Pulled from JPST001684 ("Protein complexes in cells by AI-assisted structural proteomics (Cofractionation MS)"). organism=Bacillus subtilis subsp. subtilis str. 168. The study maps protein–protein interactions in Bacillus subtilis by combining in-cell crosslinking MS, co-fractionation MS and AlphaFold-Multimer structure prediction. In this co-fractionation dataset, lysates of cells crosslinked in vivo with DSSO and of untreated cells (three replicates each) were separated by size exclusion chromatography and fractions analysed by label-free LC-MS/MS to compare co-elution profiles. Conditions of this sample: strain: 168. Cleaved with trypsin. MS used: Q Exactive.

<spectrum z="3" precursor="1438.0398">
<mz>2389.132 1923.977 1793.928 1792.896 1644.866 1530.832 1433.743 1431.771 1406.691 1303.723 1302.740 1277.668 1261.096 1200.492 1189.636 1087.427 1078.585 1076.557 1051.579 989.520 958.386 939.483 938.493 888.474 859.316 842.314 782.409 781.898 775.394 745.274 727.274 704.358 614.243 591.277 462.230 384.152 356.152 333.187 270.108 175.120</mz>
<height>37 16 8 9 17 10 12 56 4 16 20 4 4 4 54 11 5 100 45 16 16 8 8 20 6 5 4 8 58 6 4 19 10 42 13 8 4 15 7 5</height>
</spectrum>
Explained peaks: y10 (1076.56), y7 (775.39), y13 (1431.77), y11 (1189.64), b10 (1051.58), y5 (591.28), y22 (2389.13), y8 (888.47), y12 (1302.74), y6 (704.36), y15 (1644.87), y9 (989.52), b18 (1923.98), y3 (333.19), y4 (462.23), b14 (1433.74), y14 (1530.83), PGDNTE internal (614.24), b17 (1792.90), PGDN internal (384.15), b9 (938.49), b15^2 (781.90), PGD internal (270.11), y1 (175.12), b12 (1277.67)
Potential peptides: {"TTDVTGIIHLPEGVEMVMPGDNTEMNVELISTIAIEEGTR": 0.99}
PTMs: none | Precursor error: +0.4 ppm | Bonds covered: 21 of 39 | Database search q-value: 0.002 | Organism: Bacillus subtilis | Measured neutral mass: 4311.098 Da